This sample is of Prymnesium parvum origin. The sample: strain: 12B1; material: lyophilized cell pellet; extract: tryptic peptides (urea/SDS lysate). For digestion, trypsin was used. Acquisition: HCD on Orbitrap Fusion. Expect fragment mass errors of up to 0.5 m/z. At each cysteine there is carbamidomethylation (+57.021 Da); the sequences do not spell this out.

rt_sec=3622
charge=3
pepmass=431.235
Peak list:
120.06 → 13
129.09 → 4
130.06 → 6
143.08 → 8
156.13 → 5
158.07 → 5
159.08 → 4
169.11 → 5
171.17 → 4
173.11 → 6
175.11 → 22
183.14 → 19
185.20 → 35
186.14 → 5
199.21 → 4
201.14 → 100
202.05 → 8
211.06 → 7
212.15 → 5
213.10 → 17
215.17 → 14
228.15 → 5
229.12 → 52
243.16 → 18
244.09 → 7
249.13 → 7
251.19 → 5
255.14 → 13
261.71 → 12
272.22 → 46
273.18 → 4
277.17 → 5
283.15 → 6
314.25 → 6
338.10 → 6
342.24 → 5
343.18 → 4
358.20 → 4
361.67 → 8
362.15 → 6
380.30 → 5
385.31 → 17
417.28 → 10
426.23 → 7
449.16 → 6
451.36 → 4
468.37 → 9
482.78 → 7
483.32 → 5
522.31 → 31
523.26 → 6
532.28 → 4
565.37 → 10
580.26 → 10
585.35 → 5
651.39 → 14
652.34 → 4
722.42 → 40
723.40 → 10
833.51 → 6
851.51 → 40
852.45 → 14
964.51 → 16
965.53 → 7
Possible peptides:
1. VEVLEAEHLPR (99%)
PTMs: none | Elemental formula: C57H94N16O18 | Calculated mass: 1290.6932 Da | Matched intensity: 61% | Source protein: C2 domain-containing protein (AB1Y20_010503, A0AB34IRB0) | Residues: 135-145 | Order not shown by the fragments: V1-E2
Interpreted peaks: y1-NH3 at 158.07; y1 at 175.11; a2 at 201.14; b2 at 229.12; y2-NH3 at 255.14; y4++ at 261.71; y2 at 272.22; y6++ at 361.67; y3 at 385.31; y7-H2O++ at 417.28; y7++ at 426.23; y8++ at 482.78; y4 at 522.31; y4 iso1 at 523.26; y9++ at 532.28; y5 at 651.39; y5 iso1 at 652.34; y6 at 722.42; y6 iso1 at 723.40; y7 at 851.51; y7 iso1 at 852.45; y8 at 964.51; y8 iso1 at 965.53